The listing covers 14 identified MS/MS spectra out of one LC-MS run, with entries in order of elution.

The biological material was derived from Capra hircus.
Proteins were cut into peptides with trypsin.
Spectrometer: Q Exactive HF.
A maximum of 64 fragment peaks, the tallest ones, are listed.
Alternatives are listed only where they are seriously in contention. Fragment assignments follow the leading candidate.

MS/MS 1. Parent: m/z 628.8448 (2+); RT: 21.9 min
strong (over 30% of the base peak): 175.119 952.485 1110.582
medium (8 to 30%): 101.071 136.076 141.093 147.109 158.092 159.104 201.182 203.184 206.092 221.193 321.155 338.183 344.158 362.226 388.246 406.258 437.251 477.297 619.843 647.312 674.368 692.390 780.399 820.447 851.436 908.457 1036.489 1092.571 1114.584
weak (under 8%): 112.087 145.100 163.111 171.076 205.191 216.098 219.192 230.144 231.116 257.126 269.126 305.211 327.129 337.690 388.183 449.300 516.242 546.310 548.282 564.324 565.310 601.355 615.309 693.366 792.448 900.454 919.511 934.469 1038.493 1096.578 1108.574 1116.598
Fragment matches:
mz,ion
175.119,y1 +R
338.183,y2 +Y
437.251,y3 +V
565.310,y4 +Q
693.366,y5 +Q
780.399,y6 +S
851.436,y7 +A
406.258,b1 +[iTRAQ8plex]-T
477.297,b2 +A
564.324,b3 +S
692.390,b4 +Q
820.447,b5 +Q
919.511,b6 +V
158.092,y1-NH3
321.155,y2-NH3
548.282,y4-NH3
546.310,b3-H2O
674.368,b4-H2O
449.300,a2
792.448,a5
619.843,precursor-H2O²⁺
344.158,SQQ internal
101.071,imm. Q
112.087,imm. R-NH3
136.076,imm. Y
305.211,tag ion
Candidate: [iTRAQ8plex]-TASQQVYR [very high, 99%]

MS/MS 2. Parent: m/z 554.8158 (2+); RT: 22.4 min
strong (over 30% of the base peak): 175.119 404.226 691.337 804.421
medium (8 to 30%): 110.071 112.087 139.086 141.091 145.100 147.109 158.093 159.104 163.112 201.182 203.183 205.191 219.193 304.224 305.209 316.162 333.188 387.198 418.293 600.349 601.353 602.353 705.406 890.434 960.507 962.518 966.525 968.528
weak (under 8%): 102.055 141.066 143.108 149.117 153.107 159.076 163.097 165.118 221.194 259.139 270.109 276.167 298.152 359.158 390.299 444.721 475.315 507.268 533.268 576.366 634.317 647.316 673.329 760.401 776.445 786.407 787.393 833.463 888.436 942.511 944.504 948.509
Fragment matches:
mz,ion
175.119,y1 +R
276.167,y2 +T
333.188,y3 +G
404.226,y4 +A
533.268,y5 +E
634.317,y6 +T
691.337,y7 +G
418.293,b1 +[iTRAQ8plex]-I
475.315,b2 +G
576.366,b3 +T
705.406,b4 +E
776.445,b5 +A
833.463,b6 +G
158.093,y1-NH3
259.139,y2-NH3
316.162,y3-NH3
387.198,y4-NH3
673.329,y7-H2O
390.299,a1
359.158,GTEA internal
102.055,imm. E
112.087,imm. R-NH3
Candidate: [iTRAQ8plex]-IGTEAGTR [very high, 99%]

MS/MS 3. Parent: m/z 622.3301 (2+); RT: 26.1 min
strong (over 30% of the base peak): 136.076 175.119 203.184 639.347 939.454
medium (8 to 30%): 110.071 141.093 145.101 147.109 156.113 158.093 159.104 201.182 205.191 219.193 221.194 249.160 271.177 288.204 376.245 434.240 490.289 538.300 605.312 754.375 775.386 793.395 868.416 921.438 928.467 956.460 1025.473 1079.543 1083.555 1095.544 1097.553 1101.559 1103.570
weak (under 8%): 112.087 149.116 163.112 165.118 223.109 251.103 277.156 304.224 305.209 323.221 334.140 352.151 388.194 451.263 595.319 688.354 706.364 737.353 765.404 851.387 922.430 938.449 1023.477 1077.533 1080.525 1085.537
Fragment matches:
mz,ion
175.119,y1 +R
288.204,y2 +I
451.263,y3 +Y
538.300,y4 +S
639.347,y5 +T
754.375,y6 +D
868.416,y7 +N
376.245,b1 +[iTRAQ8plex]-A
490.289,b2 +N
605.312,b3 +D
706.364,b4 +T
793.395,b5 +S
956.460,b6 +Y
158.093,y1-NH3
271.177,y2-NH3
434.240,y3-NH3
737.353,y6-NH3
851.387,y7-NH3
688.354,b4-H2O
775.386,b5-H2O
938.449,b6-H2O
939.454,b6-NH3
765.404,a5
928.467,a6
223.109,SY-CO internal
249.160,YI-CO internal
251.103,SY internal
277.156,YI internal
334.140,TSY-H2O internal
352.151,TSY internal
112.087,imm. R-NH3
136.076,imm. Y
305.209,tag ion
Candidate: [iTRAQ8plex]-ANDTSYIR [very high, 99%]

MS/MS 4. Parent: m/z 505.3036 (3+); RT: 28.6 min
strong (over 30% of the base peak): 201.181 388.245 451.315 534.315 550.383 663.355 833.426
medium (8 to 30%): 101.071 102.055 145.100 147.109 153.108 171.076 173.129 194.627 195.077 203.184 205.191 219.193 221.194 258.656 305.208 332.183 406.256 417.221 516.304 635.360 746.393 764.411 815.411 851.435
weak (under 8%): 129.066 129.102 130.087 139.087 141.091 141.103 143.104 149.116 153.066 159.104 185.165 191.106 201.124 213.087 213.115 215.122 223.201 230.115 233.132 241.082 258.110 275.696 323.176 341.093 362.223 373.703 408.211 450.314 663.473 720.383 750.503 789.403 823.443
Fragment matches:
mz,ion
451.315,y1 +K[iTRAQ8plex]
550.383,y2 +V
275.696,y2²⁺
663.473,y3 +I
750.503,y4 +S
406.256,b1 +[iTRAQ8plex]-T
534.315,b2 +Q
663.355,b3 +E
764.411,b4 +T
851.435,b5 +S
516.304,b2-H2O
746.393,b4-H2O
833.426,b5-H2O
635.360,a3
823.443,a5
173.129,SI-CO internal
201.124,SI internal
101.071,imm. Q
102.055,imm. E
305.208,tag ion
Candidate: [iTRAQ8plex]-TQETSIVK[iTRAQ8plex] [very high, 99%]

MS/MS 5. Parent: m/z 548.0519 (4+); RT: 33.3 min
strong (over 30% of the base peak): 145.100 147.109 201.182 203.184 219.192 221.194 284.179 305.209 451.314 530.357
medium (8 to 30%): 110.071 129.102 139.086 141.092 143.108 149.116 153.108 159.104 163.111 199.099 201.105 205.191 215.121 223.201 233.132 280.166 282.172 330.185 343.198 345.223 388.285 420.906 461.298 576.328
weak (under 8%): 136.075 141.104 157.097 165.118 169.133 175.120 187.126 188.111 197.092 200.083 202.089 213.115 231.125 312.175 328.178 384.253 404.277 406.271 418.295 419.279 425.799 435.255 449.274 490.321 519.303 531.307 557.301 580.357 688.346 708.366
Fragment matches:
mz,ion
175.120,y1 +R
345.223,y3 +GI
557.301,y5 +PD
688.346,y6 +M
404.277,b1 +[iTRAQ8plex]-V
519.303,b2 +D
576.328,b3 +G
420.906,b6³⁺ +HK[iTRAQ8plex]D
110.071,imm. H
305.209,tag ion
Candidate: [iTRAQ8plex]-VDGHK[iTRAQ8plex]DIQMPDGIR [high, 90%]

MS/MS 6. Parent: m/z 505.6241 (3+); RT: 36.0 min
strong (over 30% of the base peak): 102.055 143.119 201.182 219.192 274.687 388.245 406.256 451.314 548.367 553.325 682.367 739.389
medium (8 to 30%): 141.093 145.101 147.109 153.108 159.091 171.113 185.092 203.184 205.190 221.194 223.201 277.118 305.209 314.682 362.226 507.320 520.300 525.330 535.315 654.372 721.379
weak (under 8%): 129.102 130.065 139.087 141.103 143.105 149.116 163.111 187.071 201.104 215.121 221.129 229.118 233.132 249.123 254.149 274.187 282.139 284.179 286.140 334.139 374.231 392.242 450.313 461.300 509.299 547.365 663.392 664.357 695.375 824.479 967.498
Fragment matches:
mz,ion
451.314,y1 +K[iTRAQ8plex]
548.367,y2 +P
274.687,y2²⁺
663.392,y3 +D
406.256,b1 +[iTRAQ8plex]-T
553.325,b2 +F
682.367,b3 +E
739.389,b4 +G
967.498,b6 +ID
535.315,b2-H2O
664.357,b3-H2O
721.379,b4-H2O
525.330,a2
654.372,a3
171.113,GI internal
187.071,EG internal
229.118,ID internal
249.123,FE-CO internal
277.118,FE internal
286.140,GID internal
334.139,FEG internal
102.055,imm. E
305.209,tag ion
Candidate: [iTRAQ8plex]-TFEGIDPK[iTRAQ8plex] [very high, 99%]

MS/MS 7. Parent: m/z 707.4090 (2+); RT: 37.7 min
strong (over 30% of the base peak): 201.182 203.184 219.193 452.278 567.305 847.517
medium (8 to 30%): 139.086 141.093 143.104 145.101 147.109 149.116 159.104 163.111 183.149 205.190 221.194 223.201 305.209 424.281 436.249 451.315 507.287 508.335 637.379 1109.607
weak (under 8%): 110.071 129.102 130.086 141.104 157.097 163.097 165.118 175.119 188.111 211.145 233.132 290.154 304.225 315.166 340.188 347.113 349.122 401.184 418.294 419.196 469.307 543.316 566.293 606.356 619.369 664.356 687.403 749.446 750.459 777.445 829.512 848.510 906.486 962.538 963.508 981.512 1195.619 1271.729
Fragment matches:
mz,ion
451.315,y1 +K[iTRAQ8plex]
508.335,y2 +G
637.379,y3 +E
750.459,y4 +I
847.517,y5 +P
962.538,y6 +D
452.278,b1 +[iTRAQ8plex]-F
567.305,b2 +D
664.356,b3 +P
777.445,b4 +I
906.486,b5 +E
963.508,b6 +G
619.369,y3-H2O
829.512,y5-H2O
424.281,a1
749.446,a4
305.209,tag ion
Candidate: [iTRAQ8plex]-FDPIEGK[iTRAQ8plex] [very high, 99%]

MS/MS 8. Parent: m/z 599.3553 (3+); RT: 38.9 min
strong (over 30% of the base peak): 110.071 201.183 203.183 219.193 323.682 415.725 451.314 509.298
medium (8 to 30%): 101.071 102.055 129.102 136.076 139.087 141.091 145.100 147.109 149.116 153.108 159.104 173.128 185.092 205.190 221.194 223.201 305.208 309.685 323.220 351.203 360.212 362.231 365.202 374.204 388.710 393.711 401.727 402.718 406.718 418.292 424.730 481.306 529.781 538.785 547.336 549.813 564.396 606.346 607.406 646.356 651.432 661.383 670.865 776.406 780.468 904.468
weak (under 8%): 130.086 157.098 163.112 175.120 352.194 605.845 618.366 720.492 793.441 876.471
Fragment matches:
mz,ion
451.314,y1 +K[iTRAQ8plex]
607.406,y3 +GV
720.492,y4 +I
362.231,b1 +[iTRAQ8plex]-G
509.298,b2 +F
646.356,b3 +H
323.682,b3²⁺
374.204,b4²⁺ +T
424.730,b5²⁺ +T
538.785,b7²⁺ +ID
365.202,b4-H2O²⁺
415.725,b5-H2O²⁺
529.781,b7-H2O²⁺
481.306,a2
618.366,a3
129.102,GV-CO internal
157.098,GV internal
110.071,imm. H
305.208,tag ion
Candidate: [iTRAQ8plex]-GFHTTIDIGVK[iTRAQ8plex] [very high, 99%]

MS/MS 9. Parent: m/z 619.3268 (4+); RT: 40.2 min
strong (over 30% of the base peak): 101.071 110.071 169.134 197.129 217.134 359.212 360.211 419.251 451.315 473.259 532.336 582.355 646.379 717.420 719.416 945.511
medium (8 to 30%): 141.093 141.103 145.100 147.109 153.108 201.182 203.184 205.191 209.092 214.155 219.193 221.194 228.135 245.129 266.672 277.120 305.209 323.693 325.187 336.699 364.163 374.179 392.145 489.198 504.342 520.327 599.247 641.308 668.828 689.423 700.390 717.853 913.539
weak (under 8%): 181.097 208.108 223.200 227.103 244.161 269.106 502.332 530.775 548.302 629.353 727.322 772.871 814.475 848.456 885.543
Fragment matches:
mz,ion
451.315,y1 +K[iTRAQ8plex]
582.355,y2 +M
719.416,y3 +H
360.211,y3²⁺
848.456,y4 +E
945.511,y5 +P
473.259,y5²⁺
530.775,y6²⁺ +D
668.828,y8²⁺ +FE
419.251,b1 +[iTRAQ8plex]-N
532.336,b2 +L
646.379,b3 +N
717.420,b4 +A
814.475,b5 +P
913.539,b6 +V
772.871,y10-NH3²⁺
629.353,b3-NH3
700.390,b4-NH3
504.342,a2
689.423,a4
885.543,a6
169.134,PV-CO internal
197.129,PV internal
209.092,PE-H2O internal
217.134,PF-CO internal
227.103,PE internal
228.135,LN internal
245.129,PF internal
269.106,HM internal
277.120,FE internal
325.187,PVQ internal
364.163,PEH internal
392.145,FED internal
489.198,PFED internal
101.071,imm. Q
110.071,imm. H
305.209,tag ion
Candidate: [iTRAQ8plex]-NLNAPVQPFEDPEHMK[iTRAQ8plex] [very high, 99%]

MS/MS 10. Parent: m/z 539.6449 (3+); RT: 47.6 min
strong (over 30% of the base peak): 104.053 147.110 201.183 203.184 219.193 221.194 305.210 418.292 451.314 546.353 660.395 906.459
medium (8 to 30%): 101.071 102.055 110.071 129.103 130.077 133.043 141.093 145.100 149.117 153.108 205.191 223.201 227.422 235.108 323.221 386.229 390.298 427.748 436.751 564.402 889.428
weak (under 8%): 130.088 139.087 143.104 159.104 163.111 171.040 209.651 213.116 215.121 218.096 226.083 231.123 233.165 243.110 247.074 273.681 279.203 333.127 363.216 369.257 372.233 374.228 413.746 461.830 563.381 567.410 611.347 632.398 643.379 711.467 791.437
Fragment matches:
mz,ion
451.314,y1 +K[iTRAQ8plex]
564.402,y2 +L
711.467,y3 +F
413.746,y4²⁺ +D
418.292,b1 +[iTRAQ8plex]-L
546.353,b2 +Q
660.395,b3 +N
791.437,b4 +M
906.459,b5 +D
643.379,b3-NH3
889.428,b5-NH3
390.298,a1
632.398,a3
101.071,imm. Q
104.053,imm. M
305.210,tag ion
Candidate: [iTRAQ8plex]-LQNMDFLK[iTRAQ8plex] [very high, 99%]

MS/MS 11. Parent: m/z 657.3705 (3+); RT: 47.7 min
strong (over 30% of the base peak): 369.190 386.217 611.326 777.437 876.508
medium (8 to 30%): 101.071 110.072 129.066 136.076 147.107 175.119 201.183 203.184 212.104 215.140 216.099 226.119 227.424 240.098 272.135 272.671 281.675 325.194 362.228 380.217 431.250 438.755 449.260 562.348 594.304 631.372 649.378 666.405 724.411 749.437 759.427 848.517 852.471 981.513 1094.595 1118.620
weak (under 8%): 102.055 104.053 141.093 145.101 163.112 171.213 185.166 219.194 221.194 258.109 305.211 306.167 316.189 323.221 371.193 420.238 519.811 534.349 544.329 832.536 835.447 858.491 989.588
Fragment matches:
mz,ion
175.119,y1 +R
386.217,y3 +PN
611.326,y5 +PQ
306.167,y5²⁺
724.411,y6 +L
852.471,y7 +Q
981.513,y8 +E
1094.595,y9 +I
362.228,b1 +[iTRAQ8plex]-G
449.260,b2 +S
562.348,b3 +I
649.378,b4 +S
777.437,b5 +Q
876.508,b6 +V
989.588,b7 +I
1118.620,b8 +E
272.135,y2-NH3
369.190,y3-NH3
594.304,y5-NH3
835.447,y7-NH3
431.250,b2-H2O
544.329,b3-H2O
631.372,b4-H2O
759.427,b5-H2O
858.491,b6-H2O
534.349,a3
848.517,a6
212.104,PN internal
216.099,SQ internal
226.119,PQ internal
240.098,EQ-H2O internal
258.109,EQ internal
371.193,IEQ internal
101.071,imm. Q
102.055,imm. E
305.211,tag ion
Candidate: [iTRAQ8plex]-GSISQVIEQLPQPNR [very high, 99%]

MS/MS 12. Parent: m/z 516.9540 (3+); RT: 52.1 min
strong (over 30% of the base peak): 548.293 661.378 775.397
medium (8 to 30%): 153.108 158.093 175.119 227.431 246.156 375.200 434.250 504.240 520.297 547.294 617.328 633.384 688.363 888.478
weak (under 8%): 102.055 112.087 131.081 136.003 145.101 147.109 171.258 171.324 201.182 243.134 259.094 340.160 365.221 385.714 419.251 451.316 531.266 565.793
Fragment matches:
mz,ion
175.119,y1 +R
246.156,y2 +A
375.200,y3 +E
504.240,y4 +E
617.328,y5 +L
688.363,y6 +A
775.397,y7 +S
888.478,y8 +I
434.250,b1 +[iTRAQ8plex]-E
548.293,b2 +N
661.378,b3 +L
158.093,y1-NH3
531.266,b2-NH3
520.297,a2
633.384,a3
243.134,LE internal
259.094,EE internal
102.055,imm. E
112.087,imm. R-NH3
Candidate: [iTRAQ8plex]-ENLISALEEAR [very high, 99%]

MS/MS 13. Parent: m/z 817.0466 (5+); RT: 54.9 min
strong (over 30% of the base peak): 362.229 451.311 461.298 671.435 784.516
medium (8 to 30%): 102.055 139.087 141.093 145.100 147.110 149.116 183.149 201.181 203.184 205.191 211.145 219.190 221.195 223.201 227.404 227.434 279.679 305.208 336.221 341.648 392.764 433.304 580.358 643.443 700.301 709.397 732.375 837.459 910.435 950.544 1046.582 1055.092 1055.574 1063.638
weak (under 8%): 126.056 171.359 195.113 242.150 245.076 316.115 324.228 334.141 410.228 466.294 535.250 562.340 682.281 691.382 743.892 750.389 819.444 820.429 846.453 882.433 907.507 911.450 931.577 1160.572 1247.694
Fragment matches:
mz,ion
451.311,y1 +K[iTRAQ8plex]
580.358,y2 +E
709.397,y3 +E
837.459,y4 +Q
950.544,y5 +L
1063.638,y6 +I
362.229,b1 +[iTRAQ8plex]-G
461.298,b2 +V
671.435,b4 +PI
784.516,b5 +I
931.577,b6 +F
1055.092,b14²⁺
562.340,y2-H2O
691.382,y3-H2O
819.444,y4-H2O
820.429,y4-NH3
410.228,y4-H2O²⁺
1046.582,b14-NH3²⁺
433.304,a2
643.443,a4
195.113,PP internal
242.150,LQ internal
245.076,DE internal
324.228,PII internal
750.389,DDSK[iTRAQ8plex] internal
102.055,imm. E
305.208,tag ion
Candidate: [iTRAQ8plex]-GVPIIFADELDDSK[iTRAQ8plex]PPPSSSM[Oxidation]PLILQEEK[iTRAQ8plex] [high, 90%]

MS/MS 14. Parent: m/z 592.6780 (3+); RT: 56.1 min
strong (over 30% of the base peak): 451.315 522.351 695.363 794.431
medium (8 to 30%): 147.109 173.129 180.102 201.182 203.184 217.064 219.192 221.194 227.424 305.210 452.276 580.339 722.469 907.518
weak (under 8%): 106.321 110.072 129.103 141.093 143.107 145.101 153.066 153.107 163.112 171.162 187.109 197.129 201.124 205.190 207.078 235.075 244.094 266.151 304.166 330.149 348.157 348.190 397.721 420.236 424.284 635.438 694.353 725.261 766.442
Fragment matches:
mz,ion
451.315,y1 +K[iTRAQ8plex]
522.351,y2 +A
635.438,y3 +L
722.469,y4 +S
452.276,b1 +[iTRAQ8plex]-F
580.339,b2 +Q
695.363,b3 +D
794.431,b4 +V
907.518,b5 +L
424.284,a1
173.129,SL-CO internal
201.124,SL internal
207.078,M[Oxidation]S-CO internal
217.064,M[Oxidation]S-H2O internal
235.075,M[Oxidation]S internal
244.094,QD internal
330.149,LM[Oxidation]S-H2O internal
348.157,LM[Oxidation]S internal
305.210,tag ion
Candidate: [iTRAQ8plex]-FQDVLM[Oxidation]SLAK[iTRAQ8plex] [very high, 99%]